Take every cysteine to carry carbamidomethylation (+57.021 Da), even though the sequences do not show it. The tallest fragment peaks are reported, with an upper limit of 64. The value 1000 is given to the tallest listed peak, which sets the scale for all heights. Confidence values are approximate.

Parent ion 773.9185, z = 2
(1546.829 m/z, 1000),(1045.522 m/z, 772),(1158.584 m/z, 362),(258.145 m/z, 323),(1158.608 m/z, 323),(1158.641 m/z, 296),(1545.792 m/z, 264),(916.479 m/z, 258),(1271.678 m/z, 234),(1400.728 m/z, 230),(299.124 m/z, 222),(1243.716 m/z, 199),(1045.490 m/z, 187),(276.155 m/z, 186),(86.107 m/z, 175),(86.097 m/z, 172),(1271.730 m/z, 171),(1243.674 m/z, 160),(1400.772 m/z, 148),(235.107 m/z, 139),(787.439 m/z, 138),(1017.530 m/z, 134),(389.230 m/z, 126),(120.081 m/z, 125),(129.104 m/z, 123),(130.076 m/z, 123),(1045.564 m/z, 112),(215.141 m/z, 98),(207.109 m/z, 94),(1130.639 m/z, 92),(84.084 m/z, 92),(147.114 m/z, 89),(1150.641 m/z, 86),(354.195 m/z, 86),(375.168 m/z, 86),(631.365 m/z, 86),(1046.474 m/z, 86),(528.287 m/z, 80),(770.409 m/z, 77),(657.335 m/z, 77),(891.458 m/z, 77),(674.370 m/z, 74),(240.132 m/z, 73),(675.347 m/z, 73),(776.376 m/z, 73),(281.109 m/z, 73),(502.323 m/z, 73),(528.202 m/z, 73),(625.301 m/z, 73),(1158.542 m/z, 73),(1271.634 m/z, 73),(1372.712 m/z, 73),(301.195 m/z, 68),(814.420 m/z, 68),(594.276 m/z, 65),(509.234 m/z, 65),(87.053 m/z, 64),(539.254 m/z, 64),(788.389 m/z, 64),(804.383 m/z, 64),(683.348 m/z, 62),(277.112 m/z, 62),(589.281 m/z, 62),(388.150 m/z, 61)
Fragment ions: 147.114 [y1], 276.155 [y2], 502.323 [y4], 631.365 [y5], 1158.641 [y9], 674.370 [b6], 787.439 [b7], 916.479 [b8], 1045.522 [b9], 1158.608 [b10], 1271.678 [b11], 1400.728 [b12], 258.145 [y2-H2O], 1400.772 [y11-H2O], 657.335 [b6-NH3], 770.409 [b7-NH3], 1017.530 [a9], 86.097 [imm. L/I], 120.081 [imm. F]
Ranking:
1. AGIFERLEELIEK (confidence 0.98)
Mods: none
Formula: C70H115N17O22
Precursor error: -11.5 ppm
Cleavages seen: 8 of 12
Order not shown by the fragments: A1-F4, E5-R6

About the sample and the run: Digestion: trypsin.